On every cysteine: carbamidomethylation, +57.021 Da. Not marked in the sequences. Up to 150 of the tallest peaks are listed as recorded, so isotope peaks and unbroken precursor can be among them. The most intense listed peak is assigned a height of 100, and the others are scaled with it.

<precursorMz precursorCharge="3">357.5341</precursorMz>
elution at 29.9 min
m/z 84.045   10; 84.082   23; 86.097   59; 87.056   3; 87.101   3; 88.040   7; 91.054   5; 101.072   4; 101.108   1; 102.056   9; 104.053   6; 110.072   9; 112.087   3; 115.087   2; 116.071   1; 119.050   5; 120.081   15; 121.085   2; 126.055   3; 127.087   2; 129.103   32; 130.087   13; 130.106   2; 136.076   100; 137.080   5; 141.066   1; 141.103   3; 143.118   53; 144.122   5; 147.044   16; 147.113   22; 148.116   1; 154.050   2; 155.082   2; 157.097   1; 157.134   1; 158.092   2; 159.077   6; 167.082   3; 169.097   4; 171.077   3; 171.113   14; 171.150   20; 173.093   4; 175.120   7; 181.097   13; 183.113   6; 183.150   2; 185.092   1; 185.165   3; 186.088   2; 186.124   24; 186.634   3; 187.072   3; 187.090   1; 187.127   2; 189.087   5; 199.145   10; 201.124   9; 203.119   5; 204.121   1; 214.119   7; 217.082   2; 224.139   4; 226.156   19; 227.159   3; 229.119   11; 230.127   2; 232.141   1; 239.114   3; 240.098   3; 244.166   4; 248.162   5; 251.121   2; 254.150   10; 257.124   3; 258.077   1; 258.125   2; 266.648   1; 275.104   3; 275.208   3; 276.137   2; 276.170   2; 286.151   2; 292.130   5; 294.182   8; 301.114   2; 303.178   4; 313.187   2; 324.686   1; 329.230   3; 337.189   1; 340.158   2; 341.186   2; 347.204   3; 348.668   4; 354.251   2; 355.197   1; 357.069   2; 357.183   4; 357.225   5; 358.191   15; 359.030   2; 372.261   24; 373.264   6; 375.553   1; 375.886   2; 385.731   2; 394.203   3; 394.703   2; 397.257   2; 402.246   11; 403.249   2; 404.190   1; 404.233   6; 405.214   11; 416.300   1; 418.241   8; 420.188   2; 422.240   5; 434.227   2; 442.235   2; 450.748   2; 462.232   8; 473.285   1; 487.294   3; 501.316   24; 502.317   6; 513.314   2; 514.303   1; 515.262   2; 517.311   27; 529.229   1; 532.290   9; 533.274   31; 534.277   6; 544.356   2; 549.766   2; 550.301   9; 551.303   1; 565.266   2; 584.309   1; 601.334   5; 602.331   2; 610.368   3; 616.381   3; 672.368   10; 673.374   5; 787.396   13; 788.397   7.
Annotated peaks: 84.082 is imm K-NH3 | 86.097 is imm L/I | 87.056 is imm N | 87.101 is imm L/I 13C | 88.040 is imm D | 101.108 is imm K | 129.103 is y1-H2O | 130.087 is y1-NH3 | 130.106 is y1-H2O 13C | 143.118 is a2 | 144.122 is a2 13C | 147.113 is y1 | 148.116 is y1 13C | 171.113 is b2 | 186.634 is y3++ | 275.208 is y2 | 301.114 is int(DAN) | 354.251 is y3-H2O | 372.261 is y3 | 373.264 is y3 13C | 394.203 is y7++ | 394.703 is y7++ 13C | 442.235 is y8-NH3++ | 450.748 is y8++ | 487.294 is y4 | 584.309 is b6 | 601.334 is y5 | 672.368 is y6 | 673.374 is y6 13C | 787.396 is y7 | 788.397 is y7 13C
Call: AVLDANDPKK - 0.99
PTMs: none
Error: +3.4 ppm
Backbone bonds with an ion: 8 of 9
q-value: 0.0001
From protein: Sterol-4-alpha-carboxylate 3-dehydrogenase, decarboxylating (Nsdhl, Q9R1J0)
Location: 171-180
Organism: Mus musculus
Neutral mass: 1069.580 Da
Stretches of unproven order: A1-V2

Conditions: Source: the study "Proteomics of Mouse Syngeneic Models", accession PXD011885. The sample material stems from Mus musculus. Conditions of this sample: strain: F9; tumor type: teratocarcinoma; extract: membrane-enriched fraction. Proteolysis was carried out with trypsin. For these measurements the instrument was Q Exactive and fragmentation was done by HCD.